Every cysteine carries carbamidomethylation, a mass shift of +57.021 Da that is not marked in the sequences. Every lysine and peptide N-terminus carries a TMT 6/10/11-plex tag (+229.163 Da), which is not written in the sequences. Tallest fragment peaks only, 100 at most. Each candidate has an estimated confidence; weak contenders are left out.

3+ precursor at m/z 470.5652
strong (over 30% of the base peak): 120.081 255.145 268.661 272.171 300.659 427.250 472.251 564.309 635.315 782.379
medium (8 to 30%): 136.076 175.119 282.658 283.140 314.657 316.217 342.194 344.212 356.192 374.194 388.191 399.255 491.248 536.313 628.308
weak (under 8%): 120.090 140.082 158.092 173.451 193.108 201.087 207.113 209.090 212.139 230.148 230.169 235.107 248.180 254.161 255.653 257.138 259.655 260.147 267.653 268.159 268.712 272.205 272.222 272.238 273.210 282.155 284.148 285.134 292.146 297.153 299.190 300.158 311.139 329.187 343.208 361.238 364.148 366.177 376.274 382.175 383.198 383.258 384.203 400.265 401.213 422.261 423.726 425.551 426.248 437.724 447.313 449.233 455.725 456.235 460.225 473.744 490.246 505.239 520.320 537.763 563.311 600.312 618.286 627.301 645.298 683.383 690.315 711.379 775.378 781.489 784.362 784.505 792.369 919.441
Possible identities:
- NM(ox)HFYAEPR (confidence 0.99)
Chemical formula: C60[13C]4H93N16[15N]O17S | Theoretical neutral mass: 1408.6761 Da | Precursor mass error: -1.6 ppm | Share of listed intensity explained: 65% | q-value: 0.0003 | Measured neutral mass: 1408.674 Da | Order taken from the database: none
Explained peaks:
- 175.12: y1 +R
- 272.17: y2 +P
- 401.21: y3 +E
- 472.25: y4 +A
- 635.32: y5 +Y
- 782.38: y6 +F
- 919.44: y7 +H
- 460.23: y7^2+
- 344.21: b1 +N
- 491.25: b2 +M(ox)
- 628.31: b3 +H
- 314.66: b3^2+
- 775.38: b4 +F
- 388.19: b4^2+
- 505.24: b6^2+ +YA
- 618.29: b8^2+ +EP
- 158.09: y1-17
- 254.16: y2-18
- 255.15: y2-17
- 427.25: b2-64
- 564.31: b3-64
- 711.38: b4-64
- 316.22: a1
- 600.31: a3
- 449.23: parent-64^3+
- 201.09: internal-AE
- 207.11: internal-YA-28
- 235.11: internal-YA
- 257.14: internal-HF-28
- 285.13: internal-HF
- 311.14: internal-FY
- 364.15: internal-YAE
- 382.18: internal-FYA
- 120.08: F immonium
- 136.08: Y immonium
- 230.17: tag ion

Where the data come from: Origin (species): Arabidopsis thaliana. The sample: material: seedling. Enzymatic digestion was performed using trypsin. MS2 spectra: HCD, acquired on Q Exactive.